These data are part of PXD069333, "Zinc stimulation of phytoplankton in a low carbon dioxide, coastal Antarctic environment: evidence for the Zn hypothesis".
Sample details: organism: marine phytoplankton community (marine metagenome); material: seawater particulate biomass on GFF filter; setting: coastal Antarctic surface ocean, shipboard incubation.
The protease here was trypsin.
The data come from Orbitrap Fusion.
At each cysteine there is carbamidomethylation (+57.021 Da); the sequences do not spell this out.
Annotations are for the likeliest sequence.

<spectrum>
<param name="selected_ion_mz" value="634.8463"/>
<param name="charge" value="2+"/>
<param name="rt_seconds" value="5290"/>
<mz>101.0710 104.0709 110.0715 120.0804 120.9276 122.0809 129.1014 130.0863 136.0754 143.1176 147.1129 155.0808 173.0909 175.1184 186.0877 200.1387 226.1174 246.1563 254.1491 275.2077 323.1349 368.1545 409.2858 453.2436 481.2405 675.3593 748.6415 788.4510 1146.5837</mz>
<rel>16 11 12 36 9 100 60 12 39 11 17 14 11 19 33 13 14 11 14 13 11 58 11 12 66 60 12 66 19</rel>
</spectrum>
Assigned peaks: b5 481.2405 | y7 788.4510 | y1-H2O 129.1014 | b4 368.1545 | AN internal 186.0877 | y1 147.1129 | immonium Q 101.0710 | a2 155.0808 | a3 226.1174 | y2 275.2077 | AK internal 200.1387 | y1-NH3 130.0863 | a5 453.2436
Ranking:
* [-17.0265]-QAANIIAEEAKK, 0.90
Molecular formula: C55H93N15O19 | Precursor mass error: +0.7 ppm | Intensity explained: 51% | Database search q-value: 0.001 | Order not shown by the fragments: Q1-N4, I6-A10